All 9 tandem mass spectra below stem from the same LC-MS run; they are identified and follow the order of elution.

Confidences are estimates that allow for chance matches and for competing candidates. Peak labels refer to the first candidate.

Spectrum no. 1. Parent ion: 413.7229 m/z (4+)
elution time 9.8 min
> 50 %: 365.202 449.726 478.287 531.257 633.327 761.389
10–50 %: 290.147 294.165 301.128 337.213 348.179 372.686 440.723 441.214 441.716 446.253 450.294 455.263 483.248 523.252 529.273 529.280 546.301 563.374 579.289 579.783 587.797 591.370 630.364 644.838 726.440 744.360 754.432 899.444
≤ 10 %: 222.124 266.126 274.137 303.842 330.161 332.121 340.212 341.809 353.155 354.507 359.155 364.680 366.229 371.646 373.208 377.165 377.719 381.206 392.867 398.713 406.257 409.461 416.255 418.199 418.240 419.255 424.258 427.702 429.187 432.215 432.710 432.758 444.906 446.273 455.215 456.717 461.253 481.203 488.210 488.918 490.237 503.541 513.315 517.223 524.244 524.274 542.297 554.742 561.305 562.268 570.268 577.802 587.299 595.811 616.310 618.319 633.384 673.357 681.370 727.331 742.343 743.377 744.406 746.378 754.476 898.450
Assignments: 761.389 -> y6; 633.327 -> y5; 365.202 -> b3; 449.726 -> y7²⁺; 531.257 -> y8²⁺; 478.287 -> b4; 591.370 -> b5; 587.797 -> y9²⁺; 754.432 -> b6; 337.213 -> a3; 290.147 -> y2; 744.360 -> y6-NH3; 546.301 -> y4; 372.686 -> y6-NH3²⁺; 446.253 -> b7²⁺; 529.273 -> y4-NH3; 294.165 -> b2; 441.214 -> y7-NH3²⁺; 301.128 -> internal YH; 726.440 -> a6; 440.723 -> y7-H2O²⁺; 348.179 -> b3-NH3; 450.294 -> a4; 563.374 -> a5; 579.289 -> y9-NH3²⁺; 418.240 -> y3; 898.450 -> y7; 266.126 -> internal HQ; 377.719 -> b6²⁺; 353.155 -> internal HQS; 354.507 -> y8³⁺; 429.187 -> internal YHQ; 461.253 -> b4-NH3; 616.310 -> y5-NH3; 409.461 -> prec-NH3⁴⁺; 743.377 -> y6-H2O; 673.357 -> b11-NH3²⁺
Interpretation: RHAILYHQSQKDR [very strong]
Observed mass: 1650.862 Da

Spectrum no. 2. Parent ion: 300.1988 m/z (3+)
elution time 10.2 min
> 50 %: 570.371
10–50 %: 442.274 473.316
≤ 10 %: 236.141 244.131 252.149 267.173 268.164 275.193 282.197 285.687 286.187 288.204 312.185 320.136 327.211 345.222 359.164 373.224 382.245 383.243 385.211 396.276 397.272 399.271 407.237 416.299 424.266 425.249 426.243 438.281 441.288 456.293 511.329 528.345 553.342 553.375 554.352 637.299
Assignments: 570.371 -> y5; 473.316 -> y4; 553.342 -> y5-NH3; 416.299 -> y3; 456.293 -> y4-NH3; 424.266 -> internal PGLR; 286.187 -> y2-NH3; 399.271 -> y3-NH3; 268.164 -> internal PGL; 285.687 -> y5²⁺
Interpretation: ISKPGLRK [strong]
Observed mass: 897.575 Da

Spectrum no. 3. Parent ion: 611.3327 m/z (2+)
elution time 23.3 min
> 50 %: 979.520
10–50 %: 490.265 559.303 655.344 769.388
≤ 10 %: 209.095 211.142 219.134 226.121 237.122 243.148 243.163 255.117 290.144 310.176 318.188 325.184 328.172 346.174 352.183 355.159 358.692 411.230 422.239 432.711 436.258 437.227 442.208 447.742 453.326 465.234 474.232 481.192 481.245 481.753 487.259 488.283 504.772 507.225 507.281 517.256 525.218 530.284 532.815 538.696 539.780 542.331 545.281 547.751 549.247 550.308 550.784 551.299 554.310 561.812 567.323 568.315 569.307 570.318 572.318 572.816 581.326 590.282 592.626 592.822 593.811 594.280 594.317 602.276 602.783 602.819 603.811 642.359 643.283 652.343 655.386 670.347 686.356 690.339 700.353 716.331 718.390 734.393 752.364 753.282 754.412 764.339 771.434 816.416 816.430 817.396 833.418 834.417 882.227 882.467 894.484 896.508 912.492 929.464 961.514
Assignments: 979.520 -> y8; 655.344 -> y5; 769.388 -> y6; 490.265 -> y8²⁺; 554.310 -> y9²⁺; 602.819 -> prec-NH3²⁺; 226.121 -> b2-NH3; 567.323 -> b5; 325.184 -> internal PLN; 882.467 -> y7; 310.176 -> y2; 569.307 -> internal PLNPF; 243.148 -> b2; 436.258 -> b4-NH3; 961.514 -> y8-H2O; 912.492 -> b8; 752.364 -> y6-NH3; 894.484 -> b8-H2O; 422.239 -> internal PLNP; 447.742 -> b8-H2O²⁺; 481.753 -> y8-NH3²⁺; 211.142 -> internal PL; 328.172 -> y5²⁺; 346.174 -> internal PFT
Interpretation: NKPLNPFTYK [very strong]
Observed mass: 1220.651 Da

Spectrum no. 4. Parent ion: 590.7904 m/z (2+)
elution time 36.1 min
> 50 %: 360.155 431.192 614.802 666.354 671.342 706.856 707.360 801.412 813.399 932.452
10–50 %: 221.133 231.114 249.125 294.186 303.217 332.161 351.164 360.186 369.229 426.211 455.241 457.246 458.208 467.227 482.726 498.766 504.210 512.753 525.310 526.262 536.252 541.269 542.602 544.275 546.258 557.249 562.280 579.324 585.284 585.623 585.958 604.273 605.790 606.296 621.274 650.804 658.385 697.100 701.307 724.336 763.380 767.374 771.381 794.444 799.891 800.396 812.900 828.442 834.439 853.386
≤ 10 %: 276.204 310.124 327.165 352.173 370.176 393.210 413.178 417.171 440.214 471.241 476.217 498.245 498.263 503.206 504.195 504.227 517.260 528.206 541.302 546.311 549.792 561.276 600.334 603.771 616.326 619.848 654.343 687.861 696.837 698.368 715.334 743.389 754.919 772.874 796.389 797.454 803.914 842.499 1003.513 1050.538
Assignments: 801.412 -> y7; 932.452 -> y8; 541.269 -> y4-NH3; 457.246 -> y3; 221.133 -> a2; 249.125 -> b2; 231.114 -> b2-H2O; 724.336 -> b7; 294.186 -> y2; 440.214 -> y3-NH3; 352.173 -> a3
Interpretation: TFMGSVTYKF [strong]
Observed mass: 1179.566 Da

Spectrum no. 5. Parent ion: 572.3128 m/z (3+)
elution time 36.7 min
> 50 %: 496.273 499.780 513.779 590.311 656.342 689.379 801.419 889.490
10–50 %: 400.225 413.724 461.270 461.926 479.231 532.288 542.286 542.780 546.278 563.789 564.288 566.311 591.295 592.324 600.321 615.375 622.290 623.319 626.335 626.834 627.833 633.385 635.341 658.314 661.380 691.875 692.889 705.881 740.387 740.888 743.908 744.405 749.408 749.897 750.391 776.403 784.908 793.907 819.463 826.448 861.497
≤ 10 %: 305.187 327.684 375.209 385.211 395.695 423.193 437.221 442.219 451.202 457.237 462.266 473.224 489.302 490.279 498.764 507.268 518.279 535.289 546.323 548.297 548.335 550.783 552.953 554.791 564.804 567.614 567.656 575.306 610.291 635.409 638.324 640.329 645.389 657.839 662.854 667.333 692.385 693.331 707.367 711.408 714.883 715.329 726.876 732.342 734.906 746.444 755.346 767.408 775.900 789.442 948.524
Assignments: 889.490 -> b7; 689.379 -> y7; 496.273 -> y13³⁺; 590.311 -> y6; 656.342 -> b11²⁺; 513.779 -> b8²⁺; 801.419 -> y14²⁺; 413.724 -> y8²⁺; 861.497 -> a7; 740.888 -> b13-NH3²⁺; 776.403 -> b6; 627.833 -> b10²⁺; 705.881 -> b12²⁺; 740.387 -> b13-H2O²⁺; 461.270 -> y5; 744.405 -> y13²⁺ 13C; 592.324 -> y11²⁺; 743.908 -> y13²⁺; 661.380 -> y12-H2O²⁺; 826.448 -> y8; 532.288 -> b4; 566.311 -> prec-H2O³⁺; 784.908 -> b14²⁺; 535.289 -> y10-NH3²⁺; 734.906 -> y13-H2O²⁺; 548.297 -> internal FRPF; 554.791 -> b9-NH3²⁺; 775.900 -> b14-H2O²⁺
Interpretation: IDFRPFIHVEGVSAK [very strong]
Protein: Uroporphyrinogen-III synthase (BB050_01962, A0A1G5K631) | Observed mass: 1713.917 Da

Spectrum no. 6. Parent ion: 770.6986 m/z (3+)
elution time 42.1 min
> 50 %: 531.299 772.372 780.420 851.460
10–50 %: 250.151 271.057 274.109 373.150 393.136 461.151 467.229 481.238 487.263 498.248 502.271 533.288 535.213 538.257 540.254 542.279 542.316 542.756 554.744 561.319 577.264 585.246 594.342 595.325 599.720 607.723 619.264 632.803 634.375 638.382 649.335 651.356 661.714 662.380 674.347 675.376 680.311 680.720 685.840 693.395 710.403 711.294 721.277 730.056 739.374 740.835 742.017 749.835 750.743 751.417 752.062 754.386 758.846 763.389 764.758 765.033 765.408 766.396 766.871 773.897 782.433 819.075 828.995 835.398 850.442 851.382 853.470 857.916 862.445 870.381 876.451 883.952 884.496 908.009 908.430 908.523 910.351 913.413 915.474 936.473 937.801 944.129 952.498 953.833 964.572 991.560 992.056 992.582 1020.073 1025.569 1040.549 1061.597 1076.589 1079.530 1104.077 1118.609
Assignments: 780.420 -> y7; 851.460 -> y8; 531.299 -> y10²⁺; 481.238 -> y4; 693.395 -> y6; 674.347 -> y13²⁺; 721.277 -> b6; 765.033 -> prec-NH3³⁺; 535.213 -> internal NYQE; 1118.609 -> y11; 1061.597 -> y10; 763.389 -> y7-NH3
Interpretation: DANYQEEINDGPLASVLYGNK [strong]
Observed mass: 2309.074 Da

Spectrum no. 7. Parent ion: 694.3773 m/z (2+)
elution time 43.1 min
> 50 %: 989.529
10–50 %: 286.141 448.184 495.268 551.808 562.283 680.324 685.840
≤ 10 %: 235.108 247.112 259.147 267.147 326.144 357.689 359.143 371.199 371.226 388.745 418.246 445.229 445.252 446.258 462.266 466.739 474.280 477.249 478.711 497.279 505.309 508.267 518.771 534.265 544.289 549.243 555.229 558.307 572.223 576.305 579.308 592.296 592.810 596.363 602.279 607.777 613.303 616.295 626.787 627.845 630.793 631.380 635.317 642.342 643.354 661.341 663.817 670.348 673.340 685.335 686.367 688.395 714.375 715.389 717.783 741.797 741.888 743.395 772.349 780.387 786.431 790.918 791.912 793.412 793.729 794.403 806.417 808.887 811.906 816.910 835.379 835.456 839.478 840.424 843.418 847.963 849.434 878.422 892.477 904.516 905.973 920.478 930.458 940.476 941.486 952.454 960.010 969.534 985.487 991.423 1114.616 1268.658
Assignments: 989.529 -> y9; 495.268 -> y9²⁺; 551.808 -> y10²⁺; 286.141 -> b3; 371.226 -> y3-H2O; 892.477 -> y8; 835.456 -> y7; 446.258 -> y4; 688.395 -> y6
Interpretation: DGLIPGFIEGIEK [strong] / DGLIPGFLEGLEK [very weak]
Observed mass: 1386.740 Da

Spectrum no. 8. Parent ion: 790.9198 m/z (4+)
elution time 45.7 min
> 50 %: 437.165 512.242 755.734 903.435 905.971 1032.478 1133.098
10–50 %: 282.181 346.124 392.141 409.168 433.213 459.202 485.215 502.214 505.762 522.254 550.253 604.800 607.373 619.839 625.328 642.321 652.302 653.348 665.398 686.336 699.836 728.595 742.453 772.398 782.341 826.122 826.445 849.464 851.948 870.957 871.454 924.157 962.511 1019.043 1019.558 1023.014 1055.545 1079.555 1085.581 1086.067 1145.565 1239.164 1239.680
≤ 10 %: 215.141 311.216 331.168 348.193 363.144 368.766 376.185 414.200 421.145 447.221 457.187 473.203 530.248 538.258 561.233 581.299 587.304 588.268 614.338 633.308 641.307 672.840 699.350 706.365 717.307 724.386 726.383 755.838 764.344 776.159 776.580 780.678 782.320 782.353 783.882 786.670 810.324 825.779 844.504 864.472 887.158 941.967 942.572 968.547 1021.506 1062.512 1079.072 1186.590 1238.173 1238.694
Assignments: 755.734 -> y19³⁺; 1133.098 -> y19²⁺; 905.971 -> y15²⁺; 346.124 -> internal SEE; 849.464 -> y22³⁺; 962.511 -> y16²⁺; 665.398 -> y11²⁺; 282.181 -> internal LAP; 502.214 -> b5; 686.336 -> b7; 1019.043 -> y17²⁺; 742.453 -> y6; 825.779 -> y21³⁺; 1238.173 -> y21²⁺; 887.158 -> y23³⁺; 942.572 -> y8; 786.670 -> prec-NH3⁴⁺
Interpretation: GVSEELAPIPMLLAC(+57.02)SYIHHSLNILQVR [strong]
Observed mass: 3159.650 Da
Likely also present: SSDFIEMFLSSYR, charge 2, m/z 791.36; its peaks: 437.165 -> b4; 512.242 -> y4; 550.253 -> b5; 625.328 -> y5; 772.398 -> y6; 903.435 -> y7; 1032.478 -> y8; 1145.565 -> y9

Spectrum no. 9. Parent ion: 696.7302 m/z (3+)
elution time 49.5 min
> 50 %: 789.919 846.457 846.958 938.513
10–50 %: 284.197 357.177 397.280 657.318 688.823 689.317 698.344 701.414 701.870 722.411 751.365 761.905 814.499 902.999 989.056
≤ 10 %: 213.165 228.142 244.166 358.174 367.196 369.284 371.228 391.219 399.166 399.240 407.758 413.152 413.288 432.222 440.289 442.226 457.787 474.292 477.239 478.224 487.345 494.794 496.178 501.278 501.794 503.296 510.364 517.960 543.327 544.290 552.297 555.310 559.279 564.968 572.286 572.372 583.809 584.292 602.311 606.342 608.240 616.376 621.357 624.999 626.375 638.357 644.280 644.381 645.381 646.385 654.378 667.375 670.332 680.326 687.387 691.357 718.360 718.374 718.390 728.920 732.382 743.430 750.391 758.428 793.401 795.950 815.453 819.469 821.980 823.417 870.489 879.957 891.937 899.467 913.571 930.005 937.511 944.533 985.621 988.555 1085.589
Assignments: 846.958 -> y15²⁺ 13C; 938.513 -> y17²⁺; 846.457 -> y15²⁺; 789.919 -> y14²⁺; 902.999 -> y16²⁺; 722.411 -> y6; 284.197 -> b3; 397.280 -> b4; 244.166 -> y2; 626.375 -> b12²⁺; 369.284 -> a4; 930.005 -> y17-NH3²⁺; 510.364 -> b5
Interpretation: LVAILGGQETIRDFIAFPK [strong]
Observed mass: 2087.169 Da

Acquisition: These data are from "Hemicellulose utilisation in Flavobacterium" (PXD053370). The specimen is from Flavobacterium sp. F52. Sample conditions: strain: DSM2064 (UW101); material: whole cells; medium: minimal A medium with glucose. Proteins were subjected to digestion with trypsin. The instrument in this experiment was Orbitrap Fusion.